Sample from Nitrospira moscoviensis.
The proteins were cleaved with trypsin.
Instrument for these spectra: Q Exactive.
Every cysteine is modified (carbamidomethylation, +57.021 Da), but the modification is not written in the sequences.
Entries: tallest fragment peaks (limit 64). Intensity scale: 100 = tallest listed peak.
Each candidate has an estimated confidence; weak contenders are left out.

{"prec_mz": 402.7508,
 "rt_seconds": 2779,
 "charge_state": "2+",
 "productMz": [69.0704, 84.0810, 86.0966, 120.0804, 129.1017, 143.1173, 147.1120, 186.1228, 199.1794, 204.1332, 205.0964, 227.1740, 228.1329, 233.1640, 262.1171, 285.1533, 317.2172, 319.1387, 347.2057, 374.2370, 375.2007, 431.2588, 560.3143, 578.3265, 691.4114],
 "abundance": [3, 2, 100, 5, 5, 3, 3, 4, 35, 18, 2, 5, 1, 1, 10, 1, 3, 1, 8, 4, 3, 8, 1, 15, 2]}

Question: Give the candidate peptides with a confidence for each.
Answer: {"IIFGGIGK": "very strong"}

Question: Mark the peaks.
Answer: 84.0810: immonium K-NH3; 86.0966: immonium L/I; 120.0804: immonium F; 129.1017: y1-H2O; 147.1120: y1; 186.1228: y2-H2O; 199.1794: a2; 204.1332: y2; 205.0964: int FG; 227.1740: b2; 228.1329: int GGI; 262.1171: int FGG; 285.1533: int GGIG; 317.2172: y3; 375.2007: int IFGG; 431.2588: b4; 578.3265: y6; 691.4114: y7

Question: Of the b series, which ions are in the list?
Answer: b2 and b4.

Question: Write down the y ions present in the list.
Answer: y1, y2, y3, y6 and y7.